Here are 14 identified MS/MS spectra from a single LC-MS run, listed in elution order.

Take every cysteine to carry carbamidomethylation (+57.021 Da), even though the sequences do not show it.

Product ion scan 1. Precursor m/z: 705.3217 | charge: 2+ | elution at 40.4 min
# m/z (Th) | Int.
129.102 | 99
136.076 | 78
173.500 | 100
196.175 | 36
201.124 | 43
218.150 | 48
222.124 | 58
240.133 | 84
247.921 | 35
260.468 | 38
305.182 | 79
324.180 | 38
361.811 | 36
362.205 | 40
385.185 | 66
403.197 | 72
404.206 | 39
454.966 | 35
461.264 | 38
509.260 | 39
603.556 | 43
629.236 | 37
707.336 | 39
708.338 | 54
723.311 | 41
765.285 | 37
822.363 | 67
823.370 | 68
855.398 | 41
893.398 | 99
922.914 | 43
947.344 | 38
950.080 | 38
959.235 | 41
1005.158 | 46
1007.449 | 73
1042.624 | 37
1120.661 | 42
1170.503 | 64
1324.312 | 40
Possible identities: {"(-17.03)-QKYNADCELSAK": "99%"}
Chemical formula: C59H92N16O22S
Backbone bonds with an ion: 7 of 11
Neutral mass: 1408.629 Da
Matched peaks:
| m/z | ion |
|---|---|
| 129.102 | y1-H2O |
| 136.076 | imm. Y |
| 201.124 | y2-NH3 |
| 218.150 | y2 |
| 222.124 | b2-H2O |
| 240.133 | b2 |
| 305.182 | y3 |
| 385.185 | b3-H2O |
| 403.197 | b3 |
| 707.336 | y6 |
| 822.363 | y7 |
| 823.370 | y7 iso1 |
| 893.398 | y8 |
| 1007.449 | y9 |
| 1170.503 | y10 |

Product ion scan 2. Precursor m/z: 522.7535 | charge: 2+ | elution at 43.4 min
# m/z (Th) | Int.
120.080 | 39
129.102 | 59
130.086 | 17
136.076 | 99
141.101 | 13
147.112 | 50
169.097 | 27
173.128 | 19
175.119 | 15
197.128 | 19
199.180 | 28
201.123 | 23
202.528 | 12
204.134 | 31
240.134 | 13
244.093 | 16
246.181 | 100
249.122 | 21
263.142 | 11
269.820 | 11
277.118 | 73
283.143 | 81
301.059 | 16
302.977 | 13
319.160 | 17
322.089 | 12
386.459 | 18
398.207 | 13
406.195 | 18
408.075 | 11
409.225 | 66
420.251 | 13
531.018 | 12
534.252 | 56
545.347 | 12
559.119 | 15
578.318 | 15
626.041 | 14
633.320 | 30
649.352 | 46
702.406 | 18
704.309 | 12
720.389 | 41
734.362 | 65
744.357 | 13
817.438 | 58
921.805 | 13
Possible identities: {"YFTVGASDGK": "99%"}
Chemical formula: C47H69N11O16
Backbone bonds with an ion: 7 of 9
Neutral mass: 1043.492 Da
Matched peaks:
| m/z | ion |
|---|---|
| 120.080 | imm. F |
| 129.102 | y1-H2O |
| 130.086 | y1-NH3 |
| 136.076 | imm. Y |
| 147.112 | y1 |
| 204.134 | y2 |
| 283.143 | a2 |
| 319.160 | y3 |
| 406.195 | y4 |
| 534.252 | y6 |
| 633.320 | y7 |
| 734.362 | y8 |

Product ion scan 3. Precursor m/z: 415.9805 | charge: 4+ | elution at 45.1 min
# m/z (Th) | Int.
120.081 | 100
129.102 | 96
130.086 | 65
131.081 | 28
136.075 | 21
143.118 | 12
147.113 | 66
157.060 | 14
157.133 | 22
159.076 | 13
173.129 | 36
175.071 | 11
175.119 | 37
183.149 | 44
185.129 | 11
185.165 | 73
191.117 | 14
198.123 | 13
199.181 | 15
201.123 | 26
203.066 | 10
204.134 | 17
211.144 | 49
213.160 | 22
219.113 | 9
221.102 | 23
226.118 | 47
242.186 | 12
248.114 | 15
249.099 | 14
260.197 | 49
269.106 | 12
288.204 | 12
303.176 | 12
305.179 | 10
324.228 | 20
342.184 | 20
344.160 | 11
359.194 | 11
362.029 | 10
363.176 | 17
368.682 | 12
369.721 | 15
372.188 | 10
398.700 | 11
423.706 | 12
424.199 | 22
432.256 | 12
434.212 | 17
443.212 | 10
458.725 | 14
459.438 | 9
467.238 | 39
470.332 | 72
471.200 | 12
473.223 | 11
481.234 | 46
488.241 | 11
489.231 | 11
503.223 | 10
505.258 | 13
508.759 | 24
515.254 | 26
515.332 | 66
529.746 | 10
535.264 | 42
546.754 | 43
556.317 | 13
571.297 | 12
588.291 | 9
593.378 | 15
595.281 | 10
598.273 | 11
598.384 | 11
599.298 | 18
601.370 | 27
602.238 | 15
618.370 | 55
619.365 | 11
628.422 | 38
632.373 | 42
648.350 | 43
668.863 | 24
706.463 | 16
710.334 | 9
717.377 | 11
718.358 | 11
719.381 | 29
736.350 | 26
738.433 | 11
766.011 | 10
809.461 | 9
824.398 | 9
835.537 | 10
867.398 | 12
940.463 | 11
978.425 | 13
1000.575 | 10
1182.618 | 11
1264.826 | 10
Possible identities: {"VPQHKDFAHMPLLK": "99%"}
Chemical formula: C77H121N21O18S
Backbone bonds with an ion: 7 of 13
Neutral mass: 1659.893 Da
Matched peaks:
| m/z | ion |
|---|---|
| 120.081 | imm. F |
| 129.102 | y1-H2O |
| 130.086 | y1-NH3 |
| 147.113 | y1 |
| 242.186 | y2-H2O |
| 260.197 | y2 |
| 369.721 | y6²⁺ |
| 470.332 | y4 |
| 601.370 | y5 |
| 668.863 | y11²⁺ |
| 738.433 | y6 |
| 809.461 | y7 |

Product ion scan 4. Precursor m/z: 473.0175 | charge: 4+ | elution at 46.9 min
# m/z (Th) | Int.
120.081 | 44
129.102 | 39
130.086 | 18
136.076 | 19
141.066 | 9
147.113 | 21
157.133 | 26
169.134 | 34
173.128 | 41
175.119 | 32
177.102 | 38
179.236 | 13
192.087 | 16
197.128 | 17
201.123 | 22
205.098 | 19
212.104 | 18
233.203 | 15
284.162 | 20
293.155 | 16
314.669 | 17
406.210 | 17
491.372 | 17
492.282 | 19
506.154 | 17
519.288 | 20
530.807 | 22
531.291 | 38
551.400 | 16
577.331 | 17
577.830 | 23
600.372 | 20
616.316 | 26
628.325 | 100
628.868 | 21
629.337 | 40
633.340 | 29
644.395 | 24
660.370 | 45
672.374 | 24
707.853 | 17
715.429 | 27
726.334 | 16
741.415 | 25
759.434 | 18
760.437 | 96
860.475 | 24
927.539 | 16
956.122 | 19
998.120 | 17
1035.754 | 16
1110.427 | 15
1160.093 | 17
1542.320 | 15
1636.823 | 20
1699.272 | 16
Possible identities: {"KYNINPVSLTVGKQEAK": "99%"}
Chemical formula: C84H141N23O26
Backbone bonds with an ion: 8 of 16
Neutral mass: 1888.041 Da
Matched peaks:
| m/z | ion |
|---|---|
| 129.102 | y1-H2O |
| 130.086 | y1-NH3 |
| 136.076 | imm. Y |
| 147.113 | y1 |
| 201.123 | y2-NH3 |
| 284.162 | internal PVS |
| 406.210 | b3 |
| 519.288 | b4 |
| 530.807 | y10²⁺ |
| 616.316 | b5-NH3 |
| 628.868 | y12²⁺ |
| 633.340 | b5 |
| 660.370 | y6 |
| 741.415 | y7-H2O |
| 759.434 | y7 |
| 860.475 | y8 |

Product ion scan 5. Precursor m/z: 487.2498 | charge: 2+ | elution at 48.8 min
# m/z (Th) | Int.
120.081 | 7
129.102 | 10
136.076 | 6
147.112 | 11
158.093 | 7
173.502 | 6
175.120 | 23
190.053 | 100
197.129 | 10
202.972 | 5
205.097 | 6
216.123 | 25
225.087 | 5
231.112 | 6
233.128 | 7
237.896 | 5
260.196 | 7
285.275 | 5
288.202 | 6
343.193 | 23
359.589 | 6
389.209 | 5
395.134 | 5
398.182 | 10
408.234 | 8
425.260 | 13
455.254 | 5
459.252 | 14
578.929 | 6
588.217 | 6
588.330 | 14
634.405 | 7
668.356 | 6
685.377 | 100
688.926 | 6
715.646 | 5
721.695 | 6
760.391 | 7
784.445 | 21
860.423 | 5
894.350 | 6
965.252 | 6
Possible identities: {"(+42.01)-M(+15.99)VPYHIR": "99%"}
Chemical formula: C44H68N12O11S
Backbone bonds with an ion: 6 of 6
Neutral mass: 972.485 Da
Matched peaks:
| m/z | ion |
|---|---|
| 136.076 | imm. Y |
| 158.093 | y1-NH3 |
| 175.120 | y1 |
| 190.053 | b1 |
| 197.129 | internal VP |
| 288.202 | y2 |
| 343.193 | y5²⁺ |
| 398.182 | internal PYH |
| 408.234 | y3-NH3 |
| 425.260 | y3 |
| 455.254 | precursor-CH4SO²⁺ |
| 588.330 | y4 |
| 668.356 | y5-NH3 |
| 685.377 | y5 |
| 784.445 | y6 |

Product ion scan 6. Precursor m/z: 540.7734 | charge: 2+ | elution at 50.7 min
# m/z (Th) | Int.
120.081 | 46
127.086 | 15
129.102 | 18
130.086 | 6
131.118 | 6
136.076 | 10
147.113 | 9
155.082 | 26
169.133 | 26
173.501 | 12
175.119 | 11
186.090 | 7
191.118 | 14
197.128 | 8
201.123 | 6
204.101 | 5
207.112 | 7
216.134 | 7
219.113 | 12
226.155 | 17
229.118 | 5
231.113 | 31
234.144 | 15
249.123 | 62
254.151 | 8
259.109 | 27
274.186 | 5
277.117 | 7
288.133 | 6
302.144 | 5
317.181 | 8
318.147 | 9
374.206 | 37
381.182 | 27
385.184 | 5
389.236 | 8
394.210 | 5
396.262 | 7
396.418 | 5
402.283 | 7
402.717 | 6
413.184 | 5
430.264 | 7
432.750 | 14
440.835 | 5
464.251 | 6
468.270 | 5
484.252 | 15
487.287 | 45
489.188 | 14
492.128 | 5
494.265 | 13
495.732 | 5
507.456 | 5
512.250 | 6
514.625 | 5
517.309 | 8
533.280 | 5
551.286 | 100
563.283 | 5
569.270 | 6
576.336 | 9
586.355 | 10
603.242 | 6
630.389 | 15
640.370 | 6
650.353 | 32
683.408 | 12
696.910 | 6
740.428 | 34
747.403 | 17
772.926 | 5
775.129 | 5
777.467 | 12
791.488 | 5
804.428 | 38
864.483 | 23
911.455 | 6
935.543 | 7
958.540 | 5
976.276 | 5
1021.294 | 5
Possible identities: {"EFGPVGIM(+15.99)SK": "99%"}
Chemical formula: C48H77N11O15S
Backbone bonds with an ion: 8 of 9
Neutral mass: 1079.532 Da
Matched peaks:
| m/z | ion |
|---|---|
| 120.081 | imm. F |
| 127.086 | internal GP-CO |
| 129.102 | y1-H2O |
| 130.086 | y1-NH3 |
| 147.113 | y1 |
| 155.082 | internal GP |
| 169.133 | internal PV-CO |
| 197.128 | internal PV |
| 216.134 | y2-H2O |
| 234.144 | y2 |
| 249.123 | a2 |
| 254.151 | internal GPV |
| 259.109 | b2-H2O |
| 277.117 | b2 |
| 317.181 | y3-CH4SO |
| 318.147 | internal GIM(+15.99) |
| 374.206 | y7²⁺ |
| 381.182 | y3 |
| 402.717 | y8²⁺ |
| 413.184 | b4-H2O |
| 430.264 | y4-CH4SO |
| 487.287 | y5-CH4SO |
| 494.265 | y4 |
| 512.250 | b5-H2O |
| 533.280 | y5-H2O |
| 551.286 | y5 |
| 569.270 | b6-H2O |
| 586.355 | y6-CH4SO |
| 650.353 | y6 |
| 683.408 | y7-CH4SO |
| 740.428 | y8-CH4SO |
| 747.403 | y7 |
| 804.428 | y8 |

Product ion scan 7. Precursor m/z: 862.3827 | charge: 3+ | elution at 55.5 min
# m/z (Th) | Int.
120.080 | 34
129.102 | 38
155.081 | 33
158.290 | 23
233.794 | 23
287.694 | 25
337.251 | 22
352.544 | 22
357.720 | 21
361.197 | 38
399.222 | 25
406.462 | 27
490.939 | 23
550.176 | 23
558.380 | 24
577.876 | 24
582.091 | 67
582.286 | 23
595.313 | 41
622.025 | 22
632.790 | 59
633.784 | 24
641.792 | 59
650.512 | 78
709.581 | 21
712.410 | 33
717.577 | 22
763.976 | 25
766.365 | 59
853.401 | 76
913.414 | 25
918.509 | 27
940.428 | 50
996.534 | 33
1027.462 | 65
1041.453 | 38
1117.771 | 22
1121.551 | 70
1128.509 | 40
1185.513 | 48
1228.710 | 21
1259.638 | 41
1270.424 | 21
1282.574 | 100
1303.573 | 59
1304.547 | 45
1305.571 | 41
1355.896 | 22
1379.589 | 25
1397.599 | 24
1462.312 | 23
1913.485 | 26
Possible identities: {"KQYDAYGSAGFDPGTSSSGQGYWR": "90%"}
Chemical formula: C114H157N31O39
Backbone bonds with an ion: 11 of 23
Neutral mass: 2584.126 Da
Matched peaks:
| m/z | ion |
|---|---|
| 120.080 | b2-H2O²⁺ |
| 155.081 | internal PG |
| 361.197 | y2 |
| 632.790 | y12-H2O²⁺ |
| 641.792 | y12²⁺ |
| 766.365 | y6 |
| 853.401 | y7 |
| 913.414 | b8 |
| 940.428 | y8 |
| 1027.462 | y9 |
| 1041.453 | b10 |
| 1128.509 | y10 |
| 1185.513 | y11 |
| 1282.574 | y12 |
| 1303.573 | b12 |
| 1379.589 | y13-H2O |
| 1397.599 | y13 |

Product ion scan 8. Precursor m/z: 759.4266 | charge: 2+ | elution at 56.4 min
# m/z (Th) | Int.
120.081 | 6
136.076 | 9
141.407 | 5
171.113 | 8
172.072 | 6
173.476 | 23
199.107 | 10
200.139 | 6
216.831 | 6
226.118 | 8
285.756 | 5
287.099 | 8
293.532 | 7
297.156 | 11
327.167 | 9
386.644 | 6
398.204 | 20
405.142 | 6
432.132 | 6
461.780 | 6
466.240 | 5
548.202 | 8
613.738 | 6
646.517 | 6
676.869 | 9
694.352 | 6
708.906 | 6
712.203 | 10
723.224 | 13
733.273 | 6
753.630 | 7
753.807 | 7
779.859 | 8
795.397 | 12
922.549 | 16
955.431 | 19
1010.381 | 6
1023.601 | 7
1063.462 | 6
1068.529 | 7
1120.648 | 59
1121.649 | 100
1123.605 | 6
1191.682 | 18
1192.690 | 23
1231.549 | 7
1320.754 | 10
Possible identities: {"TPQAPTPANLVVGPR": "90%"}
Chemical formula: C67H112N20O20
Backbone bonds with an ion: 6 of 14
Neutral mass: 1516.839 Da
Matched peaks:
| m/z | ion |
|---|---|
| 171.113 | a2 |
| 199.107 | b2 |
| 297.156 | internal PQA |
| 327.167 | b3 |
| 398.204 | b4 |
| 461.780 | y9²⁺ |
| 708.906 | y14²⁺ |
| 922.549 | y9 |
| 1023.601 | y10 |
| 1120.648 | y11 |
| 1191.682 | y12 |
| 1192.690 | y12 iso1 |

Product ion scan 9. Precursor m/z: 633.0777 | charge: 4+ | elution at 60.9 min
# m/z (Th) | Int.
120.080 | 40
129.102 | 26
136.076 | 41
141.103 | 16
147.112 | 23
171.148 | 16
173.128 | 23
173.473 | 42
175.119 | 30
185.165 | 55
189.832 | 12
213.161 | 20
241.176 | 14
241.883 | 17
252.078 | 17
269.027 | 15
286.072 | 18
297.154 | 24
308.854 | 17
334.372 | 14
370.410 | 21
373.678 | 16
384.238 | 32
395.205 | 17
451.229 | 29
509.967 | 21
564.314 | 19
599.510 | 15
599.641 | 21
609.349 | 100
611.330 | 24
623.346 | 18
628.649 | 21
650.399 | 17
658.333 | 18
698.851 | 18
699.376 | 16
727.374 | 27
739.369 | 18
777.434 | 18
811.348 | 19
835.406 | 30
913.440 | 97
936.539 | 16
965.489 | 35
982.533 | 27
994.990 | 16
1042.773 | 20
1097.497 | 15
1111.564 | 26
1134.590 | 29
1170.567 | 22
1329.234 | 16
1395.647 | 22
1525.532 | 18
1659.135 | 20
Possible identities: {"RVAGPQPAQTGAPQGSLGEYLFER": "90%"}
Chemical formula: C111H173N33O35
Backbone bonds with an ion: 10 of 23
Neutral mass: 2528.282 Da
Matched peaks:
| m/z | ion |
|---|---|
| 120.080 | b2-NH3²⁺ |
| 136.076 | imm. Y |
| 175.119 | y1 |
| 297.154 | internal QPA |
| 384.238 | b4 |
| 451.229 | y3 |
| 564.314 | y4 |
| 609.349 | b6 |
| 727.374 | y5 |
| 777.434 | b8 |
| 913.440 | y7 |
| 1134.590 | b12 |
| 1170.567 | y10 |

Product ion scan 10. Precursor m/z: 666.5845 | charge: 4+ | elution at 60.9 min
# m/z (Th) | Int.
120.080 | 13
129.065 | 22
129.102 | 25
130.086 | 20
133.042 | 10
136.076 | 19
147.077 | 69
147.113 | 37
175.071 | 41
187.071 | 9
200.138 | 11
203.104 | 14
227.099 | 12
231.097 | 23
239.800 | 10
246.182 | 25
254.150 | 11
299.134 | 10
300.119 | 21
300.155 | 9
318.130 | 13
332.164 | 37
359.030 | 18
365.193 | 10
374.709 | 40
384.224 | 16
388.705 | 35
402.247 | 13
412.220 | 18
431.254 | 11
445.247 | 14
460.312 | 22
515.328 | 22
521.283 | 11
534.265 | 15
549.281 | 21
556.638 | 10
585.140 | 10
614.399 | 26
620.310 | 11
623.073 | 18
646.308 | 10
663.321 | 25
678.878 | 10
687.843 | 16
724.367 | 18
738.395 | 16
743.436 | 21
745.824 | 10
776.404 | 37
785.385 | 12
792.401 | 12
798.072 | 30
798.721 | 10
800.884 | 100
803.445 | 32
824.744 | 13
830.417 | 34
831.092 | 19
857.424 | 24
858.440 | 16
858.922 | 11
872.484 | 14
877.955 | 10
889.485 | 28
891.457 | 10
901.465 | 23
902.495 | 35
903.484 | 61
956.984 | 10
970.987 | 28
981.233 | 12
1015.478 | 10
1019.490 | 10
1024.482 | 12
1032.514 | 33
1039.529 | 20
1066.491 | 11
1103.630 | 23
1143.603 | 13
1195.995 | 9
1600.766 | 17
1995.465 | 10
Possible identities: {"SSPSNIHNILPECANKYYDTLVK": "99%"}
Chemical formula: C117H183N31O38S
Backbone bonds with an ion: 13 of 22
Neutral mass: 2662.309 Da
Matched peaks:
| m/z | ion |
|---|---|
| 129.102 | y1-H2O |
| 130.086 | y1-NH3 |
| 133.042 | imm. C(cam) |
| 136.076 | imm. Y |
| 147.077 | a2 |
| 147.113 | y1 |
| 175.071 | b2 |
| 246.182 | y2 |
| 299.134 | internal PSN |
| 365.193 | internal NIH |
| 412.220 | internal PSNI |
| 460.312 | y4 |
| 534.265 | y13³⁺ |
| 549.281 | internal PSNIH |
| 663.321 | internal PSNIHN |
| 687.843 | y11²⁺ |
| 738.395 | y6 |
| 798.072 | y20³⁺ |
| 800.884 | y13²⁺ |
| 830.417 | y21³⁺ |
| 857.424 | y14²⁺ |
| 901.465 | y7 |
| 970.987 | y16²⁺ |
| 1039.529 | y17²⁺ |
| 1143.603 | y9 |
| 1600.766 | y13 |
Likely also present: EGIECEVINLR, charge 2, m/z 666.34; its peaks: b2 187.071, b3 300.155, y3 402.247, y4 515.328, y5 614.399, y6 743.436, y8 1032.514

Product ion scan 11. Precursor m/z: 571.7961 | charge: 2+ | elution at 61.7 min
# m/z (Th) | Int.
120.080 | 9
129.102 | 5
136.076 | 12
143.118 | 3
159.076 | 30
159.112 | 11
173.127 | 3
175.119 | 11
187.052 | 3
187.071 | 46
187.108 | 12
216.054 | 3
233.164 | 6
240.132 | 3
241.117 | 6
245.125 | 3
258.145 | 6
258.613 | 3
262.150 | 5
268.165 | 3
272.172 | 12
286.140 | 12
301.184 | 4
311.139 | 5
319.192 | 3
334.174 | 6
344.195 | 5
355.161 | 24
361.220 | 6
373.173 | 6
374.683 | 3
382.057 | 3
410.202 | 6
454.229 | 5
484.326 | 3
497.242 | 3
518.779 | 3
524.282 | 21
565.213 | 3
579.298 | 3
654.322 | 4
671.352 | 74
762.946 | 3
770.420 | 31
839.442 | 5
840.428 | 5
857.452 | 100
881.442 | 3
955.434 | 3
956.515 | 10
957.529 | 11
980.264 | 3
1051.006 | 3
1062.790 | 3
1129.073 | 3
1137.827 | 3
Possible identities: {"DAVSVFYVSR": "99%"}
Chemical formula: C52H79N13O16
Backbone bonds with an ion: 8 of 9
Neutral mass: 1141.578 Da
Matched peaks:
| m/z | ion |
|---|---|
| 120.080 | imm. F |
| 136.076 | imm. Y |
| 159.076 | a2 |
| 159.112 | internal VS-CO |
| 175.119 | y1 |
| 187.071 | b2 |
| 187.108 | internal VS |
| 245.125 | y2-NH3 |
| 258.145 | a3 |
| 262.150 | y2 |
| 286.140 | b3 |
| 311.139 | internal FY |
| 334.174 | internal SVF |
| 344.195 | y3-NH3 |
| 355.161 | b4-H2O |
| 361.220 | y3 |
| 373.173 | b4 |
| 454.229 | b5-H2O |
| 497.242 | internal SVFY |
| 524.282 | y4 |
| 654.322 | y5-NH3 |
| 671.352 | y5 |
| 770.420 | y6 |
| 839.442 | y7-H2O |
| 840.428 | y7-NH3 |
| 857.452 | y7 |
| 881.442 | b8 |
| 956.515 | y8 |

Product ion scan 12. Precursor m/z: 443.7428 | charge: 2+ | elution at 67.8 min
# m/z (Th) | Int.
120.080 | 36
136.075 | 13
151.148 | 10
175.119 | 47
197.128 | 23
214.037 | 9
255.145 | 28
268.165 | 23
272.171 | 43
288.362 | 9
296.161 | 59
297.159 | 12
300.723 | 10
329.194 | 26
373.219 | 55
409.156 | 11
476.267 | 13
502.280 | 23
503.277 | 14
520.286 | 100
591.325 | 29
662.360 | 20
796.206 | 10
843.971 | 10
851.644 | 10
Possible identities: {"(-17.03)-QLAAFTPR": "99%"}
Chemical formula: C41H63N11O11
Backbone bonds with an ion: 6 of 7
Neutral mass: 885.471 Da
Matched peaks:
| m/z | ion |
|---|---|
| 120.080 | imm. F |
| 175.119 | y1 |
| 197.128 | a2 |
| 255.145 | y2-NH3 |
| 268.165 | a3 |
| 272.171 | y2 |
| 296.161 | b3 |
| 373.219 | y3 |
| 502.280 | y4-H2O |
| 520.286 | y4 |
| 591.325 | y5 |
| 662.360 | y6 |

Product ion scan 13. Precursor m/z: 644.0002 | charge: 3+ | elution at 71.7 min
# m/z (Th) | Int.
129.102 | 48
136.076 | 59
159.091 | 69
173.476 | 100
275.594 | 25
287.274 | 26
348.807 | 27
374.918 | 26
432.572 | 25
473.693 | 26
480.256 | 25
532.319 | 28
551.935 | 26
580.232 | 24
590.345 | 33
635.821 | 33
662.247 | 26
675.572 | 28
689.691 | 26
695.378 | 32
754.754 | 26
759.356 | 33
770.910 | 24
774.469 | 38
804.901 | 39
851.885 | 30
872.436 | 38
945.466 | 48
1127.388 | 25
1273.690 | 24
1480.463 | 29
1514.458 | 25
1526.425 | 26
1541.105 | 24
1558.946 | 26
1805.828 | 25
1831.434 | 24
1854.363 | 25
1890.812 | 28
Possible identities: {"(-17.03)-QPLWNHLLSYYKEQK": "90%"}
Chemical formula: C92H132N22O24
Backbone bonds with an ion: 6 of 14
Neutral mass: 1928.979 Da
Matched peaks:
| m/z | ion |
|---|---|
| 129.102 | y1-H2O |
| 136.076 | imm. Y |
| 159.091 | imm. W |
| 532.319 | y4 |
| 695.378 | y5 |
| 759.356 | b6 |
| 804.901 | y12²⁺ |
| 872.436 | b7 |
| 945.466 | y7 |

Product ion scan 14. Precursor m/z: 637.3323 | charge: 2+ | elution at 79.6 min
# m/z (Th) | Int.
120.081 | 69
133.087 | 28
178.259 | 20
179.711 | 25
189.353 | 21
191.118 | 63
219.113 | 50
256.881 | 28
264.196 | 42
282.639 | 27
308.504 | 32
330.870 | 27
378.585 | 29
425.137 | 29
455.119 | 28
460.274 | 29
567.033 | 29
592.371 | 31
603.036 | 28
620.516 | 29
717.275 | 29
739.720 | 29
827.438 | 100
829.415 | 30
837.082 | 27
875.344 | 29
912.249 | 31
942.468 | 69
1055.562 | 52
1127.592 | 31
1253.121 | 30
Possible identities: {"FALDGFFSTIR": "90%"}
Chemical formula: C61H88N14O16
Backbone bonds with an ion: 3 of 10
Neutral mass: 1272.650 Da
Matched peaks:
| m/z | ion |
|---|---|
| 120.081 | imm. F |
| 191.118 | a2 |
| 219.113 | b2 |
| 827.438 | y7 |
| 942.468 | y8 |
| 1055.562 | y9 |

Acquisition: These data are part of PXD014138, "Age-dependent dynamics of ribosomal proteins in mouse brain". In terms of species, the sample is from Mus musculus. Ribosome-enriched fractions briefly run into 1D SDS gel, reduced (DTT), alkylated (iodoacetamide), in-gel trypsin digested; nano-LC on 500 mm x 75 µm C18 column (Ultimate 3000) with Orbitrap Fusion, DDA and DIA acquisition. Recorded for this sample: strain: CD-1 IGS. Enzymatic digestion was performed using trypsin. Instrument: Orbitrap Fusion.